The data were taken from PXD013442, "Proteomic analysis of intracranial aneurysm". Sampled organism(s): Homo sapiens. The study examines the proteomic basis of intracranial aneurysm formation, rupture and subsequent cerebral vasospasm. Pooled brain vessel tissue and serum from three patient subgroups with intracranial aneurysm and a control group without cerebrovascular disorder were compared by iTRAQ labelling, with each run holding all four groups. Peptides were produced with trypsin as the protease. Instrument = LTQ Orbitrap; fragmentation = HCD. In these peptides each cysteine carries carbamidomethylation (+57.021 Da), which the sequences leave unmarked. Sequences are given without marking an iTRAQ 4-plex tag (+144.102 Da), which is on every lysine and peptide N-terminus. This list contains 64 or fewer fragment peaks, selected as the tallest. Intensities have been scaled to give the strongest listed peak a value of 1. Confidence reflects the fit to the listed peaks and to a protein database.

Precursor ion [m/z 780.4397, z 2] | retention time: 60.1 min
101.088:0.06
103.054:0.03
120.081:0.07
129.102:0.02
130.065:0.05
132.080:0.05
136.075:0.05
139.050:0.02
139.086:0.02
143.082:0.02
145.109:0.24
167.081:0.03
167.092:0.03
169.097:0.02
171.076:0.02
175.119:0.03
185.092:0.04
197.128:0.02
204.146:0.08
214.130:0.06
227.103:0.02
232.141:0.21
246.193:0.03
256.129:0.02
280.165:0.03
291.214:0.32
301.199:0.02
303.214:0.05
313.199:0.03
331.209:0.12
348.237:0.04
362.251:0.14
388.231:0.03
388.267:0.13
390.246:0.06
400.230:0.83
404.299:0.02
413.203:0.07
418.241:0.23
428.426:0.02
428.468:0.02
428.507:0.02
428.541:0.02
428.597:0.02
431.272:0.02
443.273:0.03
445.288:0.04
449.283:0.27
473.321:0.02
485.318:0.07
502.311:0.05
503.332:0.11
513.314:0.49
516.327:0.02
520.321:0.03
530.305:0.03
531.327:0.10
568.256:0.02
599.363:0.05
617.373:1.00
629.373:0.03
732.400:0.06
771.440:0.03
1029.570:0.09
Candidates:
1) SVSLPSLDPASAK (prob. 90%)
PTMs: only the fixed ones; Formula: C63[13C]6H118N16[15N]2O22; Calculated mass: 1558.8810 Da; Error: -10.4 ppm; Share of listed intensity explained: 80%; Bonds covered: 10 of 12; Protein match: Apolipoprotein B-100 (APOB, P04114); Protein positions: 642-654; Neutral mass: 1558.865 Da
Interpreted peaks: 145.11 [intact tag] | 167.08 [internal PS-H2O] | 169.10 [internal PA] | 185.09 [internal PS] | 204.15 [a1] | 232.14 [b1] | 256.13 [internal PAS] | 291.21 [y1] | 303.21 [a2] | 313.20 [b2-H2O] | 331.21 [b2] | 362.25 [y2] | 390.25 [a3] | 400.23 [b3-H2O] | 413.20 [internal PSLD] | 418.24 [b3] | 431.27 [y3-H2O] | 449.28 [y3] | 502.31 [y4-H2O] | 503.33 [a4] | 513.31 [b4-H2O] | 520.32 [y4] | 531.33 [b4] | 599.36 [y5-H2O] | 617.37 [y5] | 732.40 [y6] | 771.44 [precursor-H2O++] | 1029.57 [y9]